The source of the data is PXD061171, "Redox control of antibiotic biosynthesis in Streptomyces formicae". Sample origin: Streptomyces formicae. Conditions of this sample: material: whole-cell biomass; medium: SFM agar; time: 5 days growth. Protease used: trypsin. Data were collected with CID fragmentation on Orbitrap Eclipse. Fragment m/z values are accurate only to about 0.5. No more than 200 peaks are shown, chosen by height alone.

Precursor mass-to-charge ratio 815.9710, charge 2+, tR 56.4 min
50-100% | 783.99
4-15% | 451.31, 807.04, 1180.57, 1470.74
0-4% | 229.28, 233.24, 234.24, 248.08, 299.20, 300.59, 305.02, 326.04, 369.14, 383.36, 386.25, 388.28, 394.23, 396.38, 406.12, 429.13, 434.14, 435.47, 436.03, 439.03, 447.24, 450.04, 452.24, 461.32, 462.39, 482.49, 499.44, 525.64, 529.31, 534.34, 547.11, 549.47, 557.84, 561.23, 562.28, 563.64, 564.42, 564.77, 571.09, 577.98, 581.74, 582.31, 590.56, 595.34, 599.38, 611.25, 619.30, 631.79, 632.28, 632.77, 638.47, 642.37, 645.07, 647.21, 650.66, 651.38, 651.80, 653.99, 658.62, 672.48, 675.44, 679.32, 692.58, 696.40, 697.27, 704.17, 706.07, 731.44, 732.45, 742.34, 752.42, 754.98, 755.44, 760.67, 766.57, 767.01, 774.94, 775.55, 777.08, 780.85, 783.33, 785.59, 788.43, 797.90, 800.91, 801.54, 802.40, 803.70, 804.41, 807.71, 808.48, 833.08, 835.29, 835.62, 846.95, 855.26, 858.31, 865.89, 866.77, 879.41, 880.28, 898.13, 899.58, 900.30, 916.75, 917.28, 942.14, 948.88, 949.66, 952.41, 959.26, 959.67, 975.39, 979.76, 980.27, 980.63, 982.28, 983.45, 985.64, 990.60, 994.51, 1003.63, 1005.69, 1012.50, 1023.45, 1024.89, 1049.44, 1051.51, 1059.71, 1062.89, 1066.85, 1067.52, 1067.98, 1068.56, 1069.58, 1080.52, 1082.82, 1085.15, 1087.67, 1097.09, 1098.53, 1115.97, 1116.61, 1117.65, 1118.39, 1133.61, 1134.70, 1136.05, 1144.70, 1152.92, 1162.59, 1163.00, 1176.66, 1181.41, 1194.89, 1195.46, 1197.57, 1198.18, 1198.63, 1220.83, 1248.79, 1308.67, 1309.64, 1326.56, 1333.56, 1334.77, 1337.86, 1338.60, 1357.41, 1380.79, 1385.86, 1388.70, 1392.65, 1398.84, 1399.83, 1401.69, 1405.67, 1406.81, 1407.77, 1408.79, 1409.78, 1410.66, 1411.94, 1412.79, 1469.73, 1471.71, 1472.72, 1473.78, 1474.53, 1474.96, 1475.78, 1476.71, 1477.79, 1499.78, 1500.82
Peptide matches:
#1 (+304.21)-EQGLM(+15.99)TSIK(+304.21) (90%)
PTMs: a TMTpro tag on the N-terminus, oxidation on M5 and a TMTpro tag on K9 | Calculated mass: 1629.9257 Da | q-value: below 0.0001 | Organism: Streptomyces formicae | Measured neutral mass: 1629.927 Da
Peaks accounted for: parent-H2O++ 807.04; y1 451.31; y8 1197.57; b7 1067.52; y1 isotope 452.24